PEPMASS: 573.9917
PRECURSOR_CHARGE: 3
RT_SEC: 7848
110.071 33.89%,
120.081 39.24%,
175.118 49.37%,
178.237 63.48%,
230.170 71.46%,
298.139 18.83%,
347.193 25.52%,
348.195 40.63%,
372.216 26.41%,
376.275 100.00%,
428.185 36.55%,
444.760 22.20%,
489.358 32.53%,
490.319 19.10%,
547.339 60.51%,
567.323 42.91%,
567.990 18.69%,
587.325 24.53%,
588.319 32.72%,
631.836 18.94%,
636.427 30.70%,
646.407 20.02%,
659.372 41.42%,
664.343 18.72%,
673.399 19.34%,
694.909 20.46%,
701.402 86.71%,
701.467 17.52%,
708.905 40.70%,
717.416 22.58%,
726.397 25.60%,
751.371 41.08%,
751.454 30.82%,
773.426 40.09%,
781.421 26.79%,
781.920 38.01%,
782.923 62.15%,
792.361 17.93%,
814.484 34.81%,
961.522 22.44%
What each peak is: 175.118 (y1 +R), 664.343 (y6), 751.371 (y7 +S), 567.323 (y10^2 +RLL), 587.325 (b3 +[+229.1629]-ELD), 372.216 (b4^2 +R), 659.372 (b10^2), 708.905 (b11^2 +V), 773.426 (b12^2 +E), 726.397 (b4-NH3), 567.990 (precursor-H2O^3), 120.081 (Imm-F), 230.170 (cleaved tag)
Sequences that fit:
- [+229.1629]-ELDRLLSGFGVER, 99%
PTMs: a TMT 6/10/11-plex tag on the N-terminus
Molecular formula: C73[13C]4H127N20[15N]O23
Monoisotopic mass: 1718.9518 Da
Mass error: +0.8 ppm
Matched intensity: 33%
From protein: Tensin 1 (TNS1, A0ABI7Y9K7)
Position in protein: 585-597
Species: Felis catus
Neutral mass: 1718.953 Da
Order not fixed by the main ion series: E1-D3, G8-G10

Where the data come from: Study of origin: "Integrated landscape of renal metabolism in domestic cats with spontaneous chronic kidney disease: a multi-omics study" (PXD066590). The sample was taken from Felis catus. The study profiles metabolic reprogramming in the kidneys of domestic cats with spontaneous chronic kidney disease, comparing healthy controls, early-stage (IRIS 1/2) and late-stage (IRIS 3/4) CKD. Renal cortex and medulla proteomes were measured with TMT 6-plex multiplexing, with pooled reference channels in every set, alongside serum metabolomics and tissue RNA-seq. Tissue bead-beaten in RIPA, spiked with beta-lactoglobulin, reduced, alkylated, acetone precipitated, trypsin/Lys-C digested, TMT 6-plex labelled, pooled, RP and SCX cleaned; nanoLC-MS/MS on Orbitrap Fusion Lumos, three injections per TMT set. Experimental condition: material: kidney medulla. Proteolysis: trypsin. Spectra were acquired on Orbitrap Fusion Lumos.